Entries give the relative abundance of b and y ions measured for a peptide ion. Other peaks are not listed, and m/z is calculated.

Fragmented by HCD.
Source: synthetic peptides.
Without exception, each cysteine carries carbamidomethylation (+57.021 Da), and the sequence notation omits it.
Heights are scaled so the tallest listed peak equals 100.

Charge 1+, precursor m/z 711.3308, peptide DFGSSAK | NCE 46
• 147.1128,65 <y1>
• 218.1499,64 <y2>
• 263.1026,100 <b2>
• 305.1819,67 <y3>
• 320.1241,67 <b3>
• 392.2140,36 <y4>
• 407.1561,13 <b4>
• 449.2354,48 <y5>
• 494.1881,6 <b5>
• 596.3038,31 <y6>

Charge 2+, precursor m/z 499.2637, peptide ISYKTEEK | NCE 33
• 147.1128,45 <y1>
• 201.1234,21 <b2>
• 276.1554,24 <y2>
• 399.2056,14 <y6++>
• 405.1980,9 <y3>
• 442.7216,43 <y7++>
• 506.2457,53 <y4>
• 593.3293,5 <b5>
• 634.3406,42 <y5>
• 797.4039,49 <y6>
• 884.4360,100 <y7>

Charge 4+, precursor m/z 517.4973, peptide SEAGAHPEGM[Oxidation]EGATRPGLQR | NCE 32
• 175.1190,4 <y1>
• 217.0819,34 <b2>
• 288.1190,2 <b3>
• 449.7645,1 <y8++>
• 478.2752,11 <y9++>
• 505.5842,9 <y14+++>
• 542.7965,5 <y10++>
• 551.2705,12 <y15+++>
• 570.3358,4 <y5>
• 574.9495,2 <y16+++>
• 593.9567,18 <y17+++>
• 617.6357,100 <y18+++>
• 644.8250,7 <y12++>
• 660.6499,6 <y19+++>
• 709.3463,4 <y13++>
• 757.8726,63 <y14++>
• 826.4021,2 <y15++>

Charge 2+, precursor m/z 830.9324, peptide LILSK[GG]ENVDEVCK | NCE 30
• 147.1128,14 <y1>
• 227.1754,100 <b2>
• 307.1435,63 <y2>
• 340.2595,15 <b3>
• 406.2119,23 <y3>
• 427.2915,7 <b4>
• 535.2545,26 <y4>
• 617.7902,24 <y9++>
• 650.2814,36 <y5>
• 661.3063,35 <y10++>
• 669.4294,4 <b5>
• 717.8483,64 <y11++>
• 749.3498,12 <y6>
• 774.3903,20 <y12++>
• 863.3928,49 <y7>
• 992.4354,64 <y8>
• 1011.5833,6 <b8>
• 1234.5732,21 <y9>
• 1255.6528,5 <b10>
• 1321.6052,52 <y10>
• 1434.6893,35 <y11>

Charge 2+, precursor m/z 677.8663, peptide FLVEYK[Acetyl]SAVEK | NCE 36
• 147.1128,11 <y1>
• 261.1598,100 <b2>
• 276.1554,15 <y2>
• 352.2029,2 <y6++>
• 360.2282,9 <b3>
• 375.2238,16 <y3>
• 433.7346,4 <y7++>
• 446.2609,18 <y4>
• 533.2930,46 <y5>
• 703.3985,30 <y6>
• 866.4618,48 <y7>
• 995.5044,51 <y8>
• 1094.5729,45 <y9>
• 1207.6569,3 <y10>

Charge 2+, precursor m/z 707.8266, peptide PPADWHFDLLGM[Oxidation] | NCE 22
• 166.0532,37 <y1>
• 195.1128,2 <b2>
• 223.0747,100 <y2>
• 266.1499,2 <b3>
• 336.1588,41 <y3>
• 381.1768,17 <b4>
• 449.2428,14 <y4>
• 483.7089,17 <b8++>
• 540.2509,78 <b9++>
• 564.2698,9 <y5>
• 567.2562,5 <b5>
• 596.7929,82 <b10++>
• 625.3036,71 <b11++>
• 659.3002,25 <y11++>
• 704.3151,19 <b6>
• 711.3382,12 <y6>
• 848.3971,5 <y7>
• 851.3835,12 <b7>
• 966.4105,14 <b8>
• 1034.4764,7 <y8>
• 1079.4945,30 <b9>
• 1192.5786,55 <b10>
• 1220.5405,2 <y10>
• 1249.6000,20 <b11>
• 1317.5933,4 <y11>

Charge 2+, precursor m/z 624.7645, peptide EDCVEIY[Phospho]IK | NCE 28
• 147.1128,23 <y1>
• 245.0768,7 <b2>
• 260.1969,16 <y2>
• 405.1075,32 <b3>
• 502.7298,24 <y7++>
• 503.2265,94 <y3>
• 616.3106,87 <y4>
• 745.3532,100 <y5>
• 844.4216,83 <y6>
• 1004.4523,26 <y7>
• 1119.4792,4 <y8>

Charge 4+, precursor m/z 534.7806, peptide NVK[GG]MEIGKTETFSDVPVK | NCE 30
• 147.1128,28 <y1>
• 172.1206,3 <y3++>
• 214.1186,25 <b2>
• 246.1812,8 <y2>
• 322.6843,7 <y6++>
• 343.2340,100 <y3>
• 396.2185,8 <y7++>
• 442.3024,48 <y4>
• 456.2565,24 <b3>
• 498.2537,4 <b12+++>
• 557.3293,28 <y5>
• 587.2970,9 <b4>
• 622.8188,9 <b10++>
• 641.6679,9 <y16+++>
• 644.3614,93 <y6>
• 654.3457,25 <y12++>
• 673.3427,19 <b11++>
• 710.8878,15 <y13++>
• 716.3396,19 <b5>
• 775.4091,12 <y14++>
• 791.4298,19 <y7>
• 829.4236,9 <b6>
• 840.9293,6 <y15++>
• 892.4775,8 <y8>
• 1021.5201,4 <y9>
• 1122.5677,7 <y10>